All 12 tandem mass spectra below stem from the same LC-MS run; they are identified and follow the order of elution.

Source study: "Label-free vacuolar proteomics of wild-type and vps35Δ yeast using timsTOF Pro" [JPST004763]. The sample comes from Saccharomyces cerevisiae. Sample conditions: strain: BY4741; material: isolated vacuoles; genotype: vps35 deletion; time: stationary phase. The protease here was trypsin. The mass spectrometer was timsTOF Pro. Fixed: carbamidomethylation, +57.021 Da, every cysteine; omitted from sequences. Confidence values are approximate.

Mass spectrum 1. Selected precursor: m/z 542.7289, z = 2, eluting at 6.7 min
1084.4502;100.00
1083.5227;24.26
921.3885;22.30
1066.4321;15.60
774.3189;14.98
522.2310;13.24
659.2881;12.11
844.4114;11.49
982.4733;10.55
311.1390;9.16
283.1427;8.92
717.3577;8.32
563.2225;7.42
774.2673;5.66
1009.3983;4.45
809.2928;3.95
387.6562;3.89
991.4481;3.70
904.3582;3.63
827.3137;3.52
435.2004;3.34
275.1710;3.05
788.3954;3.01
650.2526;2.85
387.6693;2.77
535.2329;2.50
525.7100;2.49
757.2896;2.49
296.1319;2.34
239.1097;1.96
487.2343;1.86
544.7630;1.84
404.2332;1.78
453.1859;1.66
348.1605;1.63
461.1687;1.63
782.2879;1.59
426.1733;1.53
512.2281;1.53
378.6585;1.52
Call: YFDHSCQK
Reliability: very high
Mods: only the fixed ones; Bond coverage: 6 of 7; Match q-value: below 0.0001
Fragment ions:
275.1710 → y2
435.2004 → y3
522.2310 → y4
659.2881 → y5
774.3189 → y6
387.6693 → y6++
921.3885 → y7
311.1390 → b2
426.1733 → b3
563.2225 → b4
650.2526 → b5
757.2896 → y6-NH3
378.6585 → y6-H2O++
904.3582 → y7-NH3
461.1687 → b7-NH3++
283.1427 → a2
535.2329 → a4
1084.4502 → prec

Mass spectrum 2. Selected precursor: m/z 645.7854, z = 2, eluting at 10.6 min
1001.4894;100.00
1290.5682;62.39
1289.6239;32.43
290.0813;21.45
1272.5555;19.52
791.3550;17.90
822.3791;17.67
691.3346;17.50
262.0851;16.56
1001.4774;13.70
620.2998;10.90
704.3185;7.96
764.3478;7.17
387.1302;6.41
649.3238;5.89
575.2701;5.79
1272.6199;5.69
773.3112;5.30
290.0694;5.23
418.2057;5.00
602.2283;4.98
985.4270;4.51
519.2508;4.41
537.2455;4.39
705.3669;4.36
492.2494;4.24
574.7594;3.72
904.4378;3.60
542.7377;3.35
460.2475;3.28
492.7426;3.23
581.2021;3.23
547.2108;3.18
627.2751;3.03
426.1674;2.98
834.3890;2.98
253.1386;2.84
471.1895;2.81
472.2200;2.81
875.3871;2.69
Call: CEPLSEDDVAR
Reliability: very high
Mods: only the fixed ones; Bond coverage: 6 of 10; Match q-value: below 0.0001
Fragment ions:
460.2475 → y4
575.2701 → y5
704.3185 → y6
791.3550 → y7
904.4378 → y8
1001.4894 → y9
290.0813 → b2
387.1302 → b3
492.2494 → y9-H2O++
492.7426 → y9-NH3++
262.0851 → a2
1290.5682 → prec

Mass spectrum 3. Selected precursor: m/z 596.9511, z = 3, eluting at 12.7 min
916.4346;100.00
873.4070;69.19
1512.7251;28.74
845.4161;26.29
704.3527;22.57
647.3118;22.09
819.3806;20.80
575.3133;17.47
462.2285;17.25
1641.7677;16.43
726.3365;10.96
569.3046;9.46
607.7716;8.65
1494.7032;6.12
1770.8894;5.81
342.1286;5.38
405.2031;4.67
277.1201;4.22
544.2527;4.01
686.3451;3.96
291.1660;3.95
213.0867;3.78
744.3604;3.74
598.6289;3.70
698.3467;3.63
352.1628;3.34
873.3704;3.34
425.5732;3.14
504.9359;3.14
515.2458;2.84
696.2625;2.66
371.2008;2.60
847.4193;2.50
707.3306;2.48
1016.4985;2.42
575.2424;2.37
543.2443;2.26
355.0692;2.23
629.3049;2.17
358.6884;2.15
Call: FEVRDPEPDELGNSGK
Reliability: very high
Mods: none; Bond coverage: 12 of 15; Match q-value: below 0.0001
Fragment ions:
291.1660 → y3
405.2031 → y4
462.2285 → y5
575.3133 → y6
704.3527 → y7
819.3806 → y8
916.4346 → y9
707.3306 → y13++
1512.7251 → y14
1641.7677 → y15
277.1201 → b2
647.3118 → b5
744.3604 → b6
873.4070 → b7
543.2443 → b9++
607.7716 → b10++
686.3451 → y7-H2O
1494.7032 → y14-H2O
629.3049 → b5-H2O
845.4161 → a7
213.0867 → internal DP
342.1286 → internal DPE
371.2008 → internal VRD

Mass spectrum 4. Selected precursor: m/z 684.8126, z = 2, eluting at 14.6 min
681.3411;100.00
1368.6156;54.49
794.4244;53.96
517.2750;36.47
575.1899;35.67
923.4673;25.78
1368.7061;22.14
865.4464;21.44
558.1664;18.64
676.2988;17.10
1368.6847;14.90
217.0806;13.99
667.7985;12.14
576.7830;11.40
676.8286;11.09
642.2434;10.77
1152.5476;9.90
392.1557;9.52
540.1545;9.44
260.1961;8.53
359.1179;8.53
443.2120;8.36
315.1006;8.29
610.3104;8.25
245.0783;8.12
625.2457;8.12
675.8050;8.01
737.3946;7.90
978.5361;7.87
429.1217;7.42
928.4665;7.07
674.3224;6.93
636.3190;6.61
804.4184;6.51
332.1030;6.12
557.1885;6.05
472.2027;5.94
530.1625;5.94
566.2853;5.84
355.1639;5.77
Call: SEDNEIYEELK
Reliability: very high
Mods: none; Bond coverage: 6 of 10; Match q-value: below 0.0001
Fragment ions:
260.1961 → y2
681.3411 → y5
794.4244 → y6
923.4673 → y7
1152.5476 → y9
217.0806 → b2
332.1030 → b3
575.1899 → b5
429.1217 → b4-NH3
558.1664 → b5-NH3
675.8050 → prec-H2O++
676.2988 → prec-NH3++
1368.6156 → prec
359.1179 → internal EDN
472.2027 → internal DNEI

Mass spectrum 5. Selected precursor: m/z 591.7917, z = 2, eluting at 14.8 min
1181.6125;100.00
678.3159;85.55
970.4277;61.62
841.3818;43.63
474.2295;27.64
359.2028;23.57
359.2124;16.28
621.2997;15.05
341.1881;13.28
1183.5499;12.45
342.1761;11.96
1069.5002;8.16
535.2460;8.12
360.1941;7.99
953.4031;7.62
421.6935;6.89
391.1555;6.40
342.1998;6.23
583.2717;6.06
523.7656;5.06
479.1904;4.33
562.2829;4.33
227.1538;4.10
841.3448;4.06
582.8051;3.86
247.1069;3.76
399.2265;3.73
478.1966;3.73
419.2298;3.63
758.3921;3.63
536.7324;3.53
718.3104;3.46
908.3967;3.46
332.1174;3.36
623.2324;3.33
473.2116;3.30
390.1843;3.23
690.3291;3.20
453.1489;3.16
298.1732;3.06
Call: LVEYGFDPSR
Reliability: very high
Mods: none; Bond coverage: 7 of 9; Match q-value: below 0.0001
Fragment ions:
359.2028 → y3
474.2295 → y4
621.2997 → y5
678.3159 → y6
841.3818 → y7
970.4277 → y8
1069.5002 → y9
535.2460 → y9++
342.1998 → b3
562.2829 → b5
341.1881 → y3-H2O
342.1761 → y3-NH3
953.4031 → y8-NH3
583.2717 → prec-NH3++

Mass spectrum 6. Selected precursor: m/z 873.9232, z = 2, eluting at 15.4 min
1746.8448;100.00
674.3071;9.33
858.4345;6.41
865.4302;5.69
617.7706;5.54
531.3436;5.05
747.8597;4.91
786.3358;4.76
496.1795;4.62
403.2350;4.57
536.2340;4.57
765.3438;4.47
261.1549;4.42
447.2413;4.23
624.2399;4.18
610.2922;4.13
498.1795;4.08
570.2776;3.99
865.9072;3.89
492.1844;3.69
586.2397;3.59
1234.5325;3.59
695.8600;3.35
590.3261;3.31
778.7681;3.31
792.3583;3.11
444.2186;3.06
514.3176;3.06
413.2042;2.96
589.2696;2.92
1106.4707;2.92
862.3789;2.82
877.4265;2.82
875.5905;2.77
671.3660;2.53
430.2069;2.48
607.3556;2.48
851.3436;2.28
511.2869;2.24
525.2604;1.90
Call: LSSILQNEHDYWNK
Reliability: high
Mods: none; Bond coverage: 5 of 13; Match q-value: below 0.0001
Fragment ions:
261.1549 → y2
447.2413 → y3
610.2922 → y4
862.3789 → y6
514.3176 → b5
430.2069 → y3-NH3
765.3438 → y12-NH3++
792.3583 → b13-NH3++
1746.8448 → prec

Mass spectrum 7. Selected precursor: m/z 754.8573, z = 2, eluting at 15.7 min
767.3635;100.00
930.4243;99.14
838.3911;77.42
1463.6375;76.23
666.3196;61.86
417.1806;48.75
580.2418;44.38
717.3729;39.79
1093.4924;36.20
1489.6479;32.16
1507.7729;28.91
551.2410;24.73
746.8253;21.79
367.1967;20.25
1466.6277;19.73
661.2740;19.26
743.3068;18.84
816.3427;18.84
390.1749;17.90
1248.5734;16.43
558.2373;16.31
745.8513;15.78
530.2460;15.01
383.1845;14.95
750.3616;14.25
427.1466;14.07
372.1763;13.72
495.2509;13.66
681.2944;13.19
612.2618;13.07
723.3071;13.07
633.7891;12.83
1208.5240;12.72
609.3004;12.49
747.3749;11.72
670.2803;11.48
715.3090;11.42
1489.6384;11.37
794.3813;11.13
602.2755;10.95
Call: LEEGELGTDVDGFK
Reliability: high
Mods: none; Bond coverage: 4 of 13; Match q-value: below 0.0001
Fragment ions:
838.3911 → y8
633.7891 → y12++
372.1763 → b3
558.2373 → b5
1248.5734 → y12-H2O
530.2460 → a5
745.8513 → prec-H2O++

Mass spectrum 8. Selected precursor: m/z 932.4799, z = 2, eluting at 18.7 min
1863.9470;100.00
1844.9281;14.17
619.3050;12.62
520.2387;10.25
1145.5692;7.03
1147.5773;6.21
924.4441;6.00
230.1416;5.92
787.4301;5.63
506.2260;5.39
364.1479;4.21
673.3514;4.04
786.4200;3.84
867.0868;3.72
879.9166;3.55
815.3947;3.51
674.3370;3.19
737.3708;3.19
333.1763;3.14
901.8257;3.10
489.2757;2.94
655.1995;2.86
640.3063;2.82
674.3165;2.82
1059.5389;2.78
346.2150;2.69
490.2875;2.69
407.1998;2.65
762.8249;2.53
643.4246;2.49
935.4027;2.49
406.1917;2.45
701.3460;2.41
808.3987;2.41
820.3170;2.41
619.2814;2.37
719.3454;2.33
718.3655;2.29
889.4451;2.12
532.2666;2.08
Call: EYLNVVSPFTSHETLK
Reliability: high
Mods: none; Bond coverage: 7 of 15; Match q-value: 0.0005
Fragment ions:
490.2875 → y4
1059.5389 → y9
786.4200 → y14++
406.1917 → b3
520.2387 → b4
619.3050 → b5
718.3655 → b6
701.3460 → b6-NH3
1863.9470 → prec

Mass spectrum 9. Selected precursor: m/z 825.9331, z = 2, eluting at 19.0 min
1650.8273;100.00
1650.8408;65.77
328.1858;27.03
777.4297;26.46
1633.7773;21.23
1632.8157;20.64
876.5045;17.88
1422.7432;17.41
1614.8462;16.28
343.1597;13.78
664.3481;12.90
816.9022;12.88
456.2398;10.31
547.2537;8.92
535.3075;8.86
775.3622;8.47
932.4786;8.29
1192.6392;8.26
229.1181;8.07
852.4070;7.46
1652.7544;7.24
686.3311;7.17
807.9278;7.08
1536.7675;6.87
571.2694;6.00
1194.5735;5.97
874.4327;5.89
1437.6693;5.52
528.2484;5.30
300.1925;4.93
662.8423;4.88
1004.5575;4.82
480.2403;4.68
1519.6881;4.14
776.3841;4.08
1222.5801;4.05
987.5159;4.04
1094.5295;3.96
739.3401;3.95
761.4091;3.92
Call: IDVMSTQVIESSITK
Reliability: very high
Mods: none; Bond coverage: 8 of 14; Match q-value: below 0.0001
Fragment ions:
535.3075 → y5
664.3481 → y6
777.4297 → y7
876.5045 → y8
1004.5575 → y9
1192.6392 → y11
1422.7432 → y13
229.1181 → b2
328.1858 → b3
775.3622 → b7
874.4327 → b8
987.5159 → b9
528.2484 → b5-H2O
300.1925 → a3

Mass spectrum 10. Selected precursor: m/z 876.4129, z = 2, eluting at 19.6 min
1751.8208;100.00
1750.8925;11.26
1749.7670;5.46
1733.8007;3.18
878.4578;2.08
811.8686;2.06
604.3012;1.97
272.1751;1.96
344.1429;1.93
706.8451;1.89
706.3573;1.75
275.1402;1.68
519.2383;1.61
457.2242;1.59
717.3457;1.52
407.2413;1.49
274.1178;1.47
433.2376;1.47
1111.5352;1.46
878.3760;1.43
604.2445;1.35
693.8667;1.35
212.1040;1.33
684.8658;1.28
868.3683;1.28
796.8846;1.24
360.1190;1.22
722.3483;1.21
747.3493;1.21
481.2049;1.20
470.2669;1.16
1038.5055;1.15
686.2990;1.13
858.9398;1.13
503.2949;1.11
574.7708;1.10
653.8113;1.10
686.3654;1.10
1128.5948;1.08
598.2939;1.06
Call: (+42.01)-SVDLFPNDRFGAEDK
Reliability: high
Mods: acetylation on the N-terminus; Bond coverage: 4 of 14; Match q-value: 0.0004
Fragment ions:
519.2383 → y5
574.7708 → y10++
344.1429 → b3
457.2242 → b4
604.3012 → b5
1751.8208 → prec

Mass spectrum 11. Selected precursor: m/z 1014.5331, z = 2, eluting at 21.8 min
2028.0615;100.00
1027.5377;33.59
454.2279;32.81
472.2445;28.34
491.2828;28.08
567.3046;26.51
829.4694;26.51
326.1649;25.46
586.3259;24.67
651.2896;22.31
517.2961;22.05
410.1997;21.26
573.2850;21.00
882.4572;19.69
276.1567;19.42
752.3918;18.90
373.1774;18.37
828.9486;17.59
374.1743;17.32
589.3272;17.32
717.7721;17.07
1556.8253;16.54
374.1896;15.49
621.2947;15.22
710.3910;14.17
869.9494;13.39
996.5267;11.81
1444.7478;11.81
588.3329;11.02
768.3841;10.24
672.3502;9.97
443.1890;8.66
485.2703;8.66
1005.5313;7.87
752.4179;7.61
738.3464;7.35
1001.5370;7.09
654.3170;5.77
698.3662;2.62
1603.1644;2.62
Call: TEAAVLSNLQGDLQAIQEK
Reliability: high
Mods: none; Bond coverage: 8 of 18; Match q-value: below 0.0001
Fragment ions:
276.1567 → y2
517.2961 → y4
588.3329 → y5
829.4694 → y7
1001.5370 → y9
1556.8253 → y14
373.1774 → b4
472.2445 → b5
672.3502 → b7
1027.5377 → b10
454.2279 → b5-H2O
567.3046 → b6-H2O
768.3841 → b8-H2O
882.4572 → b9-NH3
1005.5313 → prec-H2O++
2028.0615 → prec

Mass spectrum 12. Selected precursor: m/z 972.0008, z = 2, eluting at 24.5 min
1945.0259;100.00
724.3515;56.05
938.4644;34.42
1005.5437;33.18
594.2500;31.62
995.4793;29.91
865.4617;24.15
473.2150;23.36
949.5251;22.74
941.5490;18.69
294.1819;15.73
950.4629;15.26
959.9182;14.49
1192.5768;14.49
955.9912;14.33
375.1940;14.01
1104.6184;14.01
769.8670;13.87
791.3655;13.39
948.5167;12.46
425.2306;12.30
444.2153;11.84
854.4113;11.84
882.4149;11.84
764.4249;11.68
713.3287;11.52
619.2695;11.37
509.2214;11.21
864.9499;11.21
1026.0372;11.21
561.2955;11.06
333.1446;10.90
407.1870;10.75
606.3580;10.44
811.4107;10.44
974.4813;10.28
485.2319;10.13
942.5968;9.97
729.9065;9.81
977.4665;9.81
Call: DVYSFLNVGPPVYM(+15.99)VVK
Reliability: high
Mods: oxidation on M14; Bond coverage: 4 of 16; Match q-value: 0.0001
Fragment ions:
948.5167 → y8
1005.5437 → y9
1104.6184 → y10
864.9499 → y15++
938.4644 → b8
995.4793 → b9
941.5490 → y9-CH4SO
594.2500 → b5-H2O
977.4665 → b9-H2O
294.1819 → internal PPV